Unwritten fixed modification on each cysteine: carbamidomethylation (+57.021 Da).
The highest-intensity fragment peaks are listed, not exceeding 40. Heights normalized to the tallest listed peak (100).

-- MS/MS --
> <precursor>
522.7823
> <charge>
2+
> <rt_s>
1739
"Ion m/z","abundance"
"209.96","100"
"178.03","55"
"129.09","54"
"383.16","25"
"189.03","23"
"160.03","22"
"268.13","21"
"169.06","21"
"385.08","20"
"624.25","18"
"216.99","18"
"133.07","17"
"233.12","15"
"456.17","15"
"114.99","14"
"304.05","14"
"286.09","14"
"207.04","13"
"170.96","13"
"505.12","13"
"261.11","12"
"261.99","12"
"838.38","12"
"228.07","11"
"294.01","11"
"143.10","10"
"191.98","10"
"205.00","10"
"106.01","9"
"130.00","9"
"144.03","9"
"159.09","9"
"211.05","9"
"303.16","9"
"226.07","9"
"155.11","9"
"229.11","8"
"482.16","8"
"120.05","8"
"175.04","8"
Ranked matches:
#1 VKVEPAVDTS, firm
Mods: none
Elemental formula: C45H77N11O17
Calculated mass: 1043.5499 Da
Mass error: +0.2 ppm
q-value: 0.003
Precursor neutral mass: 1043.550 Da
Peptide ends: one end was not made by the enzyme
Fragment ions:
mz,ion
106.01,y1
189.03,y2-18
207.04,y2
209.96,b2-18
228.07,b2
304.05,y3-18
456.17,b4
624.25,b6
838.38,b8

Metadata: Enzyme: trypsin. Fragmentation used: HCD. Fragment masses are of low resolution, good to about 0.5 m/z.